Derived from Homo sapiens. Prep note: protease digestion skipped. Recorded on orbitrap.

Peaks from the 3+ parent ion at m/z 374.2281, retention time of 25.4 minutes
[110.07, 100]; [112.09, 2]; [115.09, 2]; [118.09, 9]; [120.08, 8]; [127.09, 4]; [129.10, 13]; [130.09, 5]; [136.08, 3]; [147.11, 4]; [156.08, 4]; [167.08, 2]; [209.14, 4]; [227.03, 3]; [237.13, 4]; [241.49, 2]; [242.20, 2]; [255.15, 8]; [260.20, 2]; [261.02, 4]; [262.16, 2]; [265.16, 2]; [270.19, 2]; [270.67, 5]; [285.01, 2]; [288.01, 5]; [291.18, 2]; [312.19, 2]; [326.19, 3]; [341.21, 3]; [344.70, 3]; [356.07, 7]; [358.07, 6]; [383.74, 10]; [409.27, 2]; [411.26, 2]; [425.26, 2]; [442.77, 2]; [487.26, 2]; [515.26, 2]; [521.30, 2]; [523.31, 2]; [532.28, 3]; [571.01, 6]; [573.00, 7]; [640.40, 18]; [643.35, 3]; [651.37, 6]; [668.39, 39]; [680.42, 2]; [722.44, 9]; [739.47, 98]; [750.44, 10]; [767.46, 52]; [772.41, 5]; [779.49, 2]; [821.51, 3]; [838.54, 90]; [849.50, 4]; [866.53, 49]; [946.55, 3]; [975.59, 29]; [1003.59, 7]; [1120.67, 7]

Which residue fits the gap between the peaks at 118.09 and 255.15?
For a gap of 137.06, the match is histidine (H), with residue mass 137.06.

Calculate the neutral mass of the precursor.
Neutral mass = 3 × (m/z − 1.00728) = 1119.662 Da.

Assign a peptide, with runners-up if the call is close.
RLRNQVVHV (near certain, 99%)

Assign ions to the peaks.
mz,ion
118.09,y1
255.15,y2
270.19,b2
270.67,b4(2+)
668.39,b5
767.46,b6
866.53,b7
1003.59,b8
237.13,y2-18
127.09,b2-17(2+)
409.27,b3-17
523.31,b4-17
262.16,b4-17(2+)
651.37,b5-17
326.19,b5-17(2+)
750.44,b6-17
849.50,b7-17
425.26,b7-17(2+)
242.20,a2
640.40,a5
739.47,a6
838.54,a7
975.59,a8
1120.67,prec
110.07,imm H
112.09,imm R-17

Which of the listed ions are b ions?
b2, b4, b5, b6, b7 and b8.